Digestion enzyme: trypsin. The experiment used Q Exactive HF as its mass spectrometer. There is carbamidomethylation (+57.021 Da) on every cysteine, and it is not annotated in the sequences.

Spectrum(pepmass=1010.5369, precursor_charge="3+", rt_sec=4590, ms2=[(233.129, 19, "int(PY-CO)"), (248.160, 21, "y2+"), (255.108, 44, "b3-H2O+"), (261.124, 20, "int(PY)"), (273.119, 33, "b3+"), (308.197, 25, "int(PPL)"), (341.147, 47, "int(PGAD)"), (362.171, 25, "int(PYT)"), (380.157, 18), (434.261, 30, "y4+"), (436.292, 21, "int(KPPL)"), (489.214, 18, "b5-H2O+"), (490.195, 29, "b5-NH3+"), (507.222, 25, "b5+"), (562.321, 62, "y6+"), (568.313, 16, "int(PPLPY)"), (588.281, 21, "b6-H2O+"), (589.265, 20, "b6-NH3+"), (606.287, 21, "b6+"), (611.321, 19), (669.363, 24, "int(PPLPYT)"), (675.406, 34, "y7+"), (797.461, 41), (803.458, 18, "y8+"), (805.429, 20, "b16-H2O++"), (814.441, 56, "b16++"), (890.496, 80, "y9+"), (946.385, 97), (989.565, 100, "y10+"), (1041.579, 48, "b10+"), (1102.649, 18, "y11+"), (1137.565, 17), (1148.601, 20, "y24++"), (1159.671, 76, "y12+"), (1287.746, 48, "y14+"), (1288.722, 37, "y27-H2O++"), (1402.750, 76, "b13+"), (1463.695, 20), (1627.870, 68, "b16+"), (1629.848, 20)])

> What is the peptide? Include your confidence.
#1 NGTYAVKPPLPYTPGADGAGIVSQIGASVTK - firm, 99%

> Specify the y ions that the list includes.
y2, y4, y6, y7, y8, y9, y10, y11, y12, y14 and y24.

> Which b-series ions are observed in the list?
b3, b5, b6, b10, b13 and b16.

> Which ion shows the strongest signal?
The annotation at m/z 989.565 is y10+, which stands for the last 10 residues (VSQIGASVTK), charge 1+.